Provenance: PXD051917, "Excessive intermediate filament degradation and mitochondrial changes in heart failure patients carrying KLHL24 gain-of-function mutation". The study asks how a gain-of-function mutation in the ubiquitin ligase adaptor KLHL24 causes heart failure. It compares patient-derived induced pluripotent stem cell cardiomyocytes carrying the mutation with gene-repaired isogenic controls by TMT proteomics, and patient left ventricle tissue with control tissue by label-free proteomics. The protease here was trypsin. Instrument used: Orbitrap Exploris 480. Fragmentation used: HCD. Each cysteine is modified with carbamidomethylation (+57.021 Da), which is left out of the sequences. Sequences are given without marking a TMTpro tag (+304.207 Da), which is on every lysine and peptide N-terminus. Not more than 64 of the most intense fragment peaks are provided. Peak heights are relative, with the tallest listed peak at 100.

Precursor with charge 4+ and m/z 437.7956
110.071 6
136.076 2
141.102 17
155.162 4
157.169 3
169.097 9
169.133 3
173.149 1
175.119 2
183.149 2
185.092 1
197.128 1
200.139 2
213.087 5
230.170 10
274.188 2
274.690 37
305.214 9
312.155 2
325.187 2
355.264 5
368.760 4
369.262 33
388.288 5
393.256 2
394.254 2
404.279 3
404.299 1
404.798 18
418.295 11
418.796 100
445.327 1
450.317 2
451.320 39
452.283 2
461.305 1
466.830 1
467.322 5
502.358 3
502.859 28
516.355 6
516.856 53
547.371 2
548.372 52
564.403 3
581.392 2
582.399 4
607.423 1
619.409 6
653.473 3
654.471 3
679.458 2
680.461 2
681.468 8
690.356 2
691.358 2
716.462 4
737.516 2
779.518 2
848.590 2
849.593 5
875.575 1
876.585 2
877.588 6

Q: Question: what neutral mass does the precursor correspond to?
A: Computed: 1747.153 Da. Method: (m/z − 1.00728) × 4.

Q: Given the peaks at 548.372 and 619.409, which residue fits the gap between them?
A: Measured gap 71.037 versus residue mass 71.037: a match to alanine (A).

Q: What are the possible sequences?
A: KVPVPAPK 99%

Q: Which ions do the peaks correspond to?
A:
| m/z | ion |
|---|---|
| 141.102 | internal PA-CO |
| 169.097 | internal PA |
| 169.133 | internal VP-CO |
| 197.128 | internal VP |
| 274.690 | y2^2 |
| 305.214 | cleaved tag |
| 369.262 | b1^2 |
| 418.796 | b2^2 |
| 451.320 | y1 |
| 467.322 | b3^2 |
| 516.856 | b4^2 |
| 548.372 | y2 |
| 619.409 | y3 |
| 716.462 | y4 |
| 737.516 | b1 |

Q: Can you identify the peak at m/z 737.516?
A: The ion b1 gives the peak at m/z 737.516; it corresponds to the first residue (K), charge 1+.

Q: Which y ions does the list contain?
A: y1, y2, y3 and y4.

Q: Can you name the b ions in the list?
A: b1, b2, b3 and b4.